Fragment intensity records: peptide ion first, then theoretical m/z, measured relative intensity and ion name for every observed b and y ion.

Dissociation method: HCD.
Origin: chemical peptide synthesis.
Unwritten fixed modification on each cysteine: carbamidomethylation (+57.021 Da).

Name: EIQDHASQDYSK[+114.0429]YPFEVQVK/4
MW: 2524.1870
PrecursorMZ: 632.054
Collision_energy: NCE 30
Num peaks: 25
147.113 80 y1
243.134 50 b2
246.181 80 y2
374.240 100 y3
423.740 430 y7(2+)
473.308 220 y4
505.271 70 y8(2+)
512.720 30 b9(2+)
602.351 370 y5
626.340 80 y9(2+)
637.768 20 b11(2+)
669.856 110 y10(2+)
694.315 30 b6
749.419 260 y6
751.388 70 y11(2+)
761.694 10 y18(3+)
781.348 40 b7
846.472 999 y7
909.406 10 b8
1009.535 230 y8
1024.433 50 b9
1187.496 20 b10
1251.673 10 y9
1274.528 30 b11
1338.705 10 y10

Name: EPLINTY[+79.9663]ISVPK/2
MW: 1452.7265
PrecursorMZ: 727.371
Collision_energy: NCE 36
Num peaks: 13
147.113 200 y1
227.103 60 b2
244.166 999 y2
340.187 80 b3
343.234 70 y3
430.266 140 y4
453.271 20 b4
543.350 80 y5
786.380 100 y6
887.427 150 y7
1001.470 310 y8
1114.554 60 y9
1227.638 20 y10

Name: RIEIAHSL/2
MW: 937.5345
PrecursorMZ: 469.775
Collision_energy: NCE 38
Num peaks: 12
110.071 999 immonium H
132.102 80 y1
219.134 70 y2
270.192 20 b2
356.193 30 y3
360.711 70 b6(2+)
399.235 170 b3
404.227 60 b7(2+)
512.319 200 b4
583.356 799 b5
720.415 30 b6
807.447 20 b7

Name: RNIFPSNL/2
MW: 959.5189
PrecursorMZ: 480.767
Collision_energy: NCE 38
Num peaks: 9
132.102 430 y1
246.145 70 y2
271.151 170 b2
384.235 829 b3
430.230 40 y4
531.304 999 b4
628.357 40 b5
715.389 230 b6
829.432 150 b7

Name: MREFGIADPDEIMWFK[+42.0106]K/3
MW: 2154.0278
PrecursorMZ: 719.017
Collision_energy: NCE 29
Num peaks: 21
147.113 120 y1
317.218 300 y2
460.718 70 b8(2+)
464.287 290 y3
618.310 320 y9(2+)
621.281 180 b5
631.280 80 b11(2+)
650.366 450 y4
687.822 20 b12(2+)
734.365 280 b6
781.407 609 y5
805.403 240 b7
894.491 190 y6
920.429 999 b8
1023.533 90 y7
1132.509 130 b10
1138.560 100 y8
1235.613 140 y9
1261.552 270 b11
1350.640 30 y10
1374.636 80 b12

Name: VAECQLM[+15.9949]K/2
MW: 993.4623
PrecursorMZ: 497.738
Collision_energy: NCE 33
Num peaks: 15
147.113 270 y1
171.113 999 b2
294.148 619 y2
300.155 80 b3
348.164 100 y5(2+)
407.232 450 y3
412.686 40 y6(2+)
448.204 60 y7(2+)
460.186 20 b4
535.291 250 y4
588.245 20 b5
695.321 759 y5
701.329 20 b6
824.364 879 y6
895.401 959 y7

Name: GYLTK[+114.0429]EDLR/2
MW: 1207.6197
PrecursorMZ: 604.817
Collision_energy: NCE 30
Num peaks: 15
175.119 120 y1
221.092 370 b2
288.203 210 y2
334.176 130 b3
387.709 90 y5(2+)
403.230 90 y3
435.224 80 b4
438.233 360 y6(2+)
494.775 390 y7(2+)
532.273 350 y4
576.306 140 y8(2+)
677.362 30 b5
774.410 480 y5
875.458 999 y6
988.542 400 y7

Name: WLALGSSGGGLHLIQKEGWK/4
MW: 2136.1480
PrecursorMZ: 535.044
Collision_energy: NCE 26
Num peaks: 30
147.113 30 y1
300.171 250 b2
371.208 150 b3
390.214 20 y3
455.926 30 y12(3+)
474.933 110 y13(3+)
484.292 20 b4
503.944 160 y14(3+)
519.256 30 y4
532.955 60 y15(3+)
541.313 30 b5
551.962 60 y16(3+)
569.822 60 y9(2+)
589.656 120 y17(3+)
613.336 80 y18(3+)
628.345 10 b6
647.351 20 y5
651.030 30 y19(3+)
654.875 40 y11(2+)
683.385 170 y12(2+)
711.896 420 y13(2+)
755.412 330 y14(2+)
772.399 20 b8
775.410 30 y6
798.928 190 y15(2+)
827.439 999 y16(2+)
883.981 80 y17(2+)
888.494 20 y7
919.500 20 y18(2+)
1001.578 10 y8